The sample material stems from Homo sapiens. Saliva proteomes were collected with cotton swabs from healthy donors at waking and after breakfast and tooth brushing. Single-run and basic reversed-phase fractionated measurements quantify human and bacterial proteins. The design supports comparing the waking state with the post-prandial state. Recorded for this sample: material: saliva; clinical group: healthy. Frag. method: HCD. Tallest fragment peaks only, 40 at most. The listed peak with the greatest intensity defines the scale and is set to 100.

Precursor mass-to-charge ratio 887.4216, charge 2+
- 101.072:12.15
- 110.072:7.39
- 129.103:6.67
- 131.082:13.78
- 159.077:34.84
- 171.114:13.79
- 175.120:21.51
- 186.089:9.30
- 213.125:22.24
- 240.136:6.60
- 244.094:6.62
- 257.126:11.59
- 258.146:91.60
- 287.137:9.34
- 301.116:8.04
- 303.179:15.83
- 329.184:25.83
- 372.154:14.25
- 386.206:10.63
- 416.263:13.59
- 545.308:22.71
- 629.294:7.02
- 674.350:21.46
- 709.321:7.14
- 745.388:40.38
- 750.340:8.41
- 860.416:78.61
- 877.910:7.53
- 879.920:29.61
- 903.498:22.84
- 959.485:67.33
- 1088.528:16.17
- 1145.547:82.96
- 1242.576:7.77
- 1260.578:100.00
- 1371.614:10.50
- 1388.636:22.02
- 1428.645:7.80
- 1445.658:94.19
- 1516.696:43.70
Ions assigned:
y1	175.120
y2	303.179
y3	416.263
y4	545.308
y5	674.350
y6	745.388
y7	860.416
y8	959.485
y9	1088.528
y10	1145.547
y11	1260.578
y12	1388.636
y13	1445.658
y14	1516.696
b2	159.077
b3	258.146
b4	329.184
b5	386.206
b7	629.294
y11-H2O	1242.576
y12-NH3	1371.614
y14-NH3^2	750.340
b3-H2O	240.136
a2	131.082
internal AV	171.114
internal GQ	186.089
internal QD	244.094
internal AGQ	257.126
internal GQD	301.116
internal AGQD	372.154
Q immonium	101.072
Likeliest peptide: SAVAGQDGEVDAEELQR
Probability correct: 0.99
Other candidates: none found
PTMs: none | Monoisotopic mass: 1772.8177 Da | Bond coverage: 15 of 16 | Protein's organism: Homo sapiens | Precursor neutral mass: 1772.829 Da | Residues whose order the peaks leave open: S1-A2